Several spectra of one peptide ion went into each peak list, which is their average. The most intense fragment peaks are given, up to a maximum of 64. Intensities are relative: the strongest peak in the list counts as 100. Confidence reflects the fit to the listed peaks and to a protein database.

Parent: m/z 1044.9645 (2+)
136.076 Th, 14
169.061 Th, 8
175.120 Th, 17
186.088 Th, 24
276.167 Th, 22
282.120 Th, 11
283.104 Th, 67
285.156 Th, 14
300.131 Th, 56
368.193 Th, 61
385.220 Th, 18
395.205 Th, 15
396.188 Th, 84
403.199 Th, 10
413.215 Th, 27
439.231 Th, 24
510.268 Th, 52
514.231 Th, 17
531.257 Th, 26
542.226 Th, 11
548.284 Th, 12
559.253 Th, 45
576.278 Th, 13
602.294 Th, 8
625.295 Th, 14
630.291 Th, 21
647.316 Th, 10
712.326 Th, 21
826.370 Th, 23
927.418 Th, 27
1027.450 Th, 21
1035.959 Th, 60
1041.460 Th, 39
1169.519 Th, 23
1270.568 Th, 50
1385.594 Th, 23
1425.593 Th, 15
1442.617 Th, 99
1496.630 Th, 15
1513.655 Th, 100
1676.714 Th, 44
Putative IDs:
#1 QGNLYAGDTQNTNSDAYTR (prob. 99%)
Modifications: none
Formula: C85H129N27O35
Stretches of unproven order: Q1-G2
What each peak is:
1513.66  y14
1442.62  y13
396.19  b4-NH3
283.10  b3-NH3
1035.96  parent-H2O²⁺
300.13  b3
510.27  y4
1270.57  y11
559.25  b5-NH3
1676.71  y15
1041.46  y9
413.22  b4
927.42  y8
439.23  y3
186.09  b2
826.37  y7
1169.52  y10
1385.59  y12
276.17  y2
712.33  y6
630.29  b6-NH3
385.22  a4
175.12  y1
1425.59  y13-NH3
1496.63  y14-NH3
395.21  b4-H2O
625.30  y5
136.08  Imm-Y
285.16  internal GNL
576.28  b5
548.28  a5
282.12  b3-H2O
647.32  b6
169.06  b2-NH3

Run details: The sample was obtained from Escherichia coli. Precursor fragmentation: HCD.